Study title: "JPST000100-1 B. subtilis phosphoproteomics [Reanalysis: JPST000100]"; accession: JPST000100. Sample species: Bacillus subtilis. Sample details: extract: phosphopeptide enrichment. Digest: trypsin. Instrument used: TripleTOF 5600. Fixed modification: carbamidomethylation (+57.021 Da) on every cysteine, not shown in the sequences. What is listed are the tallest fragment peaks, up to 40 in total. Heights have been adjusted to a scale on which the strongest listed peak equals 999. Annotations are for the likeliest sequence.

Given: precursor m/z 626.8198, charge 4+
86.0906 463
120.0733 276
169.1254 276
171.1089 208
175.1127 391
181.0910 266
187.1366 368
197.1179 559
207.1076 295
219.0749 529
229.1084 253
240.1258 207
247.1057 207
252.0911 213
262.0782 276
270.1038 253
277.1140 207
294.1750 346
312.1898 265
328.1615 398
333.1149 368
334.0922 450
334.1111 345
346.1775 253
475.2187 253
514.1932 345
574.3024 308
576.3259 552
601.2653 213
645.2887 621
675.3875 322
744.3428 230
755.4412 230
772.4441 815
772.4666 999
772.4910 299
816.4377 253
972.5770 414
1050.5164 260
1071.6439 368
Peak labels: 576.3259 -> y5; 675.3875 -> y6 +V; 772.4441 -> y7 +P; 972.5770 -> y9 +SI; 1071.6439 -> y10 +V; 816.4377 -> y15^2+; 334.1111 -> b3 +M(+15.99)AD; 645.2887 -> b6 +PTI; 514.1932 -> b5-H2O; 312.1898 -> internal PTI
Interpretation: M(+15.99)ADPTIVEEVM(+15.99)NAVSIPVMAKAR
Confidence: 90%
PTMs: oxidation on M1 and oxidation on M11; Monoisotopic mass: 2503.2485 Da; Intensity explained: 30%; Cleavages seen: 8 of 22; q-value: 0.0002; Protein match: Pyridoxal 5'-phosphate synthase subunit PdxS (pdxS, P37527); Position in protein: 61-83; Neutral mass: 2503.250 Da; Residues whose order the peaks leave open: M1-D3, P4-I6, V7-E8, E9-A13, S15-I16, M19-R23